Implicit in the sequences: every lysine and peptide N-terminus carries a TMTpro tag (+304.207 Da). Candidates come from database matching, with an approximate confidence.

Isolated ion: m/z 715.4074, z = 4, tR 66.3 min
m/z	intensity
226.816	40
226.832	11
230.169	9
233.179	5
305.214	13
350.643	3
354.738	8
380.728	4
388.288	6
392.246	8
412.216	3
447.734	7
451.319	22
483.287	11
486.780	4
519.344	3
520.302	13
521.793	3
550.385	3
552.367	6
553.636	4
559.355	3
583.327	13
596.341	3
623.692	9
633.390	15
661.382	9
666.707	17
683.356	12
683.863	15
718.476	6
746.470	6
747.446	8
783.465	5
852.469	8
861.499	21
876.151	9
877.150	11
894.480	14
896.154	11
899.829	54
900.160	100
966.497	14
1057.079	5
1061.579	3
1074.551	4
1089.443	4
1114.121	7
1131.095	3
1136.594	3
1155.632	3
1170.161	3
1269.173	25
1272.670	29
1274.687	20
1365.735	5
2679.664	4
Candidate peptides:
* SQILDEAKAEAEQERTK	99%
Modified residues: only the fixed ones | Theoretical neutral mass: 2857.5967 Da | Precursor mass error: +1.3 ppm | Intensity explained: 29% | Bond coverage: 13 of 16 | Residues whose order the peaks leave open: A9-E10, A11-E12, Q13-E14
Assignments: 305.214 -> tag ion, 354.738 -> y3++, 392.246 -> b1+, 451.319 -> y1+, 483.287 -> y5++, 520.302 -> b2+, 552.367 -> y2+, 583.327 -> y7++, 623.692 -> y11+++, 633.390 -> b3+, 666.707 -> y12+++, 718.476 -> a4+, 746.470 -> b4+, 747.446 -> b8++, 861.499 -> b5+, 1057.079 -> y13++, 1061.579 -> b7+, 1170.161 -> y15++, 1365.735 -> y9+

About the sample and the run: Proteins were proteolysed with trypsin. Spectra from Orbitrap Fusion Lumos.